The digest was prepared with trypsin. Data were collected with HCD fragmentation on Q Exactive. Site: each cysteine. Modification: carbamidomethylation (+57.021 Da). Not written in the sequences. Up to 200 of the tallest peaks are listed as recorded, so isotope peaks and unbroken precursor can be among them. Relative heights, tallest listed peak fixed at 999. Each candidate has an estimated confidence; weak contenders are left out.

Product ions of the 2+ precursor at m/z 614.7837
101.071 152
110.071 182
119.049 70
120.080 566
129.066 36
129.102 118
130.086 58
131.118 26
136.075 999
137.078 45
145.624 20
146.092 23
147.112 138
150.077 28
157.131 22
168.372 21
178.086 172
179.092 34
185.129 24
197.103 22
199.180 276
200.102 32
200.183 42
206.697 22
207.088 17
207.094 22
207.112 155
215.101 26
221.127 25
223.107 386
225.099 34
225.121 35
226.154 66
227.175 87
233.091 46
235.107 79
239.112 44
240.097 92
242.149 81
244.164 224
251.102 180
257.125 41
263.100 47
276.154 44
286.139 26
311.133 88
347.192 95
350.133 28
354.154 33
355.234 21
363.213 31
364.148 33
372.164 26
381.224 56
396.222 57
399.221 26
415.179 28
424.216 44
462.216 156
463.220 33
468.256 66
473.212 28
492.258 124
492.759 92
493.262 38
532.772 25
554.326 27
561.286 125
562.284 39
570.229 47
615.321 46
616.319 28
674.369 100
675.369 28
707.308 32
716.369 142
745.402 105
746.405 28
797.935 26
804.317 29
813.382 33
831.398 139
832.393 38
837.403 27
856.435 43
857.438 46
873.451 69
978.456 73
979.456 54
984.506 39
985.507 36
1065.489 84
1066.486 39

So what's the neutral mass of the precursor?
From (m/z − 1.00728) × 2 we get 1227.553 Da.

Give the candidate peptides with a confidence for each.
YSFDTFSHPK
Reliability: 0.99

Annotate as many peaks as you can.
* 136.075 = Y immonium
* 120.080 = F immonium
* 223.107 = a2
* 244.164 = y2
* 110.071 = H immonium
* 251.102 = b2
* 207.112 = int. SF-28
* 716.369 = y6
* 831.398 = y7
* 147.112 = y1
* 129.102 = y1-18
* 1065.489 = y9
* 235.107 = int. SF
* 978.456 = y8
* 226.154 = y2-18
* 468.256 = y4
* 130.086 = y1-17
* 381.224 = y3
* 979.456 = y8 iso1
* 263.100 = int. FD
* 233.091 = b2-18
* 137.078 = Y immonium iso1
* 1066.486 = y9 iso1
* 225.099 = int. SH
* 364.148 = int. FDT
* 813.382 = y7-18
* 354.154 = int. FSH-18
* 363.213 = y3-18
* 473.212 = int. TFSH
* 350.133 = int. SFD
* 372.164 = int. FSH
* 197.103 = int. SH-28
* 207.088 = int. SH-18

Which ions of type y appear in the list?
y1, y2, y3, y4, y6, y7, y8 and y9.

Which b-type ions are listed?
b2.